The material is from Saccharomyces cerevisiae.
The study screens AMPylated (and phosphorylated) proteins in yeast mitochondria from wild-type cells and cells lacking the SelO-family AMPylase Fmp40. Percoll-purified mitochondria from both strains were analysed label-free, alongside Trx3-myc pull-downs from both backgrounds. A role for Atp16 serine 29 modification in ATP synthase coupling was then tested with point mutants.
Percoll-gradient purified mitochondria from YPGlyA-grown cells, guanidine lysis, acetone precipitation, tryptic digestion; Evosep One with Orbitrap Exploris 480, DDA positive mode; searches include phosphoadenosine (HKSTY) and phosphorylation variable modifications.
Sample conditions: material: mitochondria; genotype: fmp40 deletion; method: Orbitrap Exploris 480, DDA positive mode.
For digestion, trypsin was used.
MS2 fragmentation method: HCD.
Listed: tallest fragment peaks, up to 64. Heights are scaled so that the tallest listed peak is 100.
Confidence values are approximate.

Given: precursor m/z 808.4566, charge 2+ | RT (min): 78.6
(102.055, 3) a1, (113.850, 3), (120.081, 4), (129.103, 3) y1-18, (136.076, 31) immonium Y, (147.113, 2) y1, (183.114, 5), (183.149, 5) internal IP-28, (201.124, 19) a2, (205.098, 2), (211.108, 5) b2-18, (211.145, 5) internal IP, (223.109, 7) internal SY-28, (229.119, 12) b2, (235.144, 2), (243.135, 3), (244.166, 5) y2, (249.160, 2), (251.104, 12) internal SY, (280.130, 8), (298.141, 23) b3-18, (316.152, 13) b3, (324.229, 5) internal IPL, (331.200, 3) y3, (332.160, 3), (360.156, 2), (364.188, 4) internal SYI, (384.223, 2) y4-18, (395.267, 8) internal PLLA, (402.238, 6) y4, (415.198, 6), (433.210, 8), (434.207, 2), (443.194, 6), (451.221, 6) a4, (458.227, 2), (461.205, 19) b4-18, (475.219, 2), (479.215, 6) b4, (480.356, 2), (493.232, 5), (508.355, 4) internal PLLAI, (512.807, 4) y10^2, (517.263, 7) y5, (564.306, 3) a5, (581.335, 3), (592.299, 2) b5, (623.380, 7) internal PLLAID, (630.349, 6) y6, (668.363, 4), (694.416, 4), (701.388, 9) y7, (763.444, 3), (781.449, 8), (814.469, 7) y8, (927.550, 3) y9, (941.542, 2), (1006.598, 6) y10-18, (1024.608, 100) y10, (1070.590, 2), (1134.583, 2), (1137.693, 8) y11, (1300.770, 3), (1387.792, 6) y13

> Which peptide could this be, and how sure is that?
EVSYIPLLAIDASPK
Match confidence: near certain, 99%

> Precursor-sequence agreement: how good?
Calculated m/z: 808.4507; error: +7.3 ppm.